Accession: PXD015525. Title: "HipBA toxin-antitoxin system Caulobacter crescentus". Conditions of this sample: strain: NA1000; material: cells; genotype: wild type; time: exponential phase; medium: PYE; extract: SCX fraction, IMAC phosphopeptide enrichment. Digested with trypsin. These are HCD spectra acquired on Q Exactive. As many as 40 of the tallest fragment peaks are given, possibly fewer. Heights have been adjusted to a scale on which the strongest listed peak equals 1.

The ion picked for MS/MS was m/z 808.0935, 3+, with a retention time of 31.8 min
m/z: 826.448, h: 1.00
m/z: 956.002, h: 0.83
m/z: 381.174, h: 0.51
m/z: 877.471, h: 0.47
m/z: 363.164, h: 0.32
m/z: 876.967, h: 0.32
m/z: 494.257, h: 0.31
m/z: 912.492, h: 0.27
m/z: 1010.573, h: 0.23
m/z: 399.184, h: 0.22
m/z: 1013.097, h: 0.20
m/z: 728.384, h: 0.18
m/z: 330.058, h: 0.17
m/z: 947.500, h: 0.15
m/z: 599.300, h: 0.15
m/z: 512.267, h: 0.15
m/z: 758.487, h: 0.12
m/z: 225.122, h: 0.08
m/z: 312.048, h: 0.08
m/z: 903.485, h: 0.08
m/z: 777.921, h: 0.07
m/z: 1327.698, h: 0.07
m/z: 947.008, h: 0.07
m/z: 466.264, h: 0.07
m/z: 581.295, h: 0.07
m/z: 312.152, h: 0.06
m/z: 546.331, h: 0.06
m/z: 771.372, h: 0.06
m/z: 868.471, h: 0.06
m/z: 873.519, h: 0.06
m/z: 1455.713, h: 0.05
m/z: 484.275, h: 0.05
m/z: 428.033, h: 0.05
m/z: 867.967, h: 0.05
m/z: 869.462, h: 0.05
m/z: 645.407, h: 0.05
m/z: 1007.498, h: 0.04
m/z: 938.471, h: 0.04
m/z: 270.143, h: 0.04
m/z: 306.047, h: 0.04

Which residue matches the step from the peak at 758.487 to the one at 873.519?
The match is aspartate (D): gap 115.032, residue mass 115.027.

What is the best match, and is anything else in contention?
(pyro)-QLSSLSATPVGASMVHDLVAATRK
Probability: 99%
Other candidates: none

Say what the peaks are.
y5: 546.331
y6: 645.407
y7: 758.487
y8: 873.519
y9: 1010.573
y12: 1327.698
y14++: 728.384
y15++: 777.921
y16++: 826.448
y17++: 876.967
y18++: 912.492
y19++: 956.002
b2: 225.122
b3: 312.152
b4: 399.184
b5: 512.267
b6: 599.300
b8: 771.372
y17-H2O++: 867.967
y18-H2O++: 903.485
y19-H2O++: 947.008
y19-NH3++: 947.500
b4-H2O: 381.174
b5-H2O: 494.257
b6-H2O: 581.295
b11-NH3: 1007.498
a5: 484.275
internal ATP: 270.143
y17-H2O++ M+1: 868.471
y17++ M+1: 877.471

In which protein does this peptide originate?
Uncharacterized protein (CCNA_03941, A0A0H3IZC6), residues 55 to 78.

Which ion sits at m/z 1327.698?
m/z: 1327.698 | Ion: y12 | Description: the last 12 residues (SMVHDLVAATRK), charge 1+

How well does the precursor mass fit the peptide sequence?
The theoretical m/z is 808.0968, which gives an error of -4.1 ppm.